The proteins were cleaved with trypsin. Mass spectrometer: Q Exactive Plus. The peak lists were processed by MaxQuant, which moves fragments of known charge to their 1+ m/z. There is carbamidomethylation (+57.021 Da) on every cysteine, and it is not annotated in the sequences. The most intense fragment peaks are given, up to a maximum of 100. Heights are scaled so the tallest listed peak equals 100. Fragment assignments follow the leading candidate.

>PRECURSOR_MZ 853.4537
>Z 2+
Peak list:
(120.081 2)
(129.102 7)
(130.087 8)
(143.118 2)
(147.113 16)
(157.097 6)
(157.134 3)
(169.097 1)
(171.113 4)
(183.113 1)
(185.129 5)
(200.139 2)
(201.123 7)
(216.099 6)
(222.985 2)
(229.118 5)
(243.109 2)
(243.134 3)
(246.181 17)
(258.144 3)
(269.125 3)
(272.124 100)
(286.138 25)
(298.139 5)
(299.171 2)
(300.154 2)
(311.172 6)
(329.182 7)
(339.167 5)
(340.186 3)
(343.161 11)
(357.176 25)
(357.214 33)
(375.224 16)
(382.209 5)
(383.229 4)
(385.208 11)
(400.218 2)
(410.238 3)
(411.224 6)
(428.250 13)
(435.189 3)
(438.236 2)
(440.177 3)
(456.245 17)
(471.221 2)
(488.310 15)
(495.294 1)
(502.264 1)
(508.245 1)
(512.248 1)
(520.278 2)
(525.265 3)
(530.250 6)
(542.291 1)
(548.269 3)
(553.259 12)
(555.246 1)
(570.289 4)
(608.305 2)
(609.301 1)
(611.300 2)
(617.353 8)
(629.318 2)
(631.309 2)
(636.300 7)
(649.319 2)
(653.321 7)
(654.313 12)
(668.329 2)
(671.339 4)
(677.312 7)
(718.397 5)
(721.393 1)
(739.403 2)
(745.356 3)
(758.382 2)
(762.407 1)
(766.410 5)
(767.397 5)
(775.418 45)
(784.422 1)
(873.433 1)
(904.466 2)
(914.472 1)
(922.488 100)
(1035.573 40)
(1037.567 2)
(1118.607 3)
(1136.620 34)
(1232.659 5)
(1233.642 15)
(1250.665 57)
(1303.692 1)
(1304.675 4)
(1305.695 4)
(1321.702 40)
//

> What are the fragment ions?
147.113	y1
246.181	y2
375.224	y3
488.310	y4
617.353	y5
718.397	y6
775.418	y7
922.488	y8
1035.573	y9
1136.620	y10
1250.665	y11
1321.702	y12
157.097	b2
272.124	b3
385.208	b4
456.245	b5
570.289	b6
671.339	b7
784.422	b8
130.087	y1-17
357.214	y3-18
1118.607	y10-18
1232.659	y11-18
1233.642	y11-17
1303.692	y12-18
1304.675	y12-17
438.236	b5-18
553.259	b6-17
653.321	b7-18
654.313	b7-17
766.410	b8-18
767.397	b8-17
129.102	a2
428.250	a5
542.291	a6
157.134	internal LA-28
185.129	internal LA
201.123	internal DL-28
216.099	internal NT
229.118	internal DL
243.134	internal EI
286.138	internal GDL
299.171	internal LAN
300.154	internal DLA
311.172	internal NTI-18
329.182	internal NTI
357.176	internal GDLA
400.218	internal LANT
435.189	internal FGTE
120.081	Imm-F

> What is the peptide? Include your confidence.
VGDLANTIFGTEIEVK (prob. 0.99)

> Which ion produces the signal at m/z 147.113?
m/z 147.113 is assigned as y1, that is, the last residue (K), charge 1+.

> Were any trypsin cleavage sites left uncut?
No.

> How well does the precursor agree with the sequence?
Calculated m/z: 853.4540; error: -0.3 ppm.

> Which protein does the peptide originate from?
Uncharacterized protein (NVIE_016740, A0A060HS03), residues 793 to 808.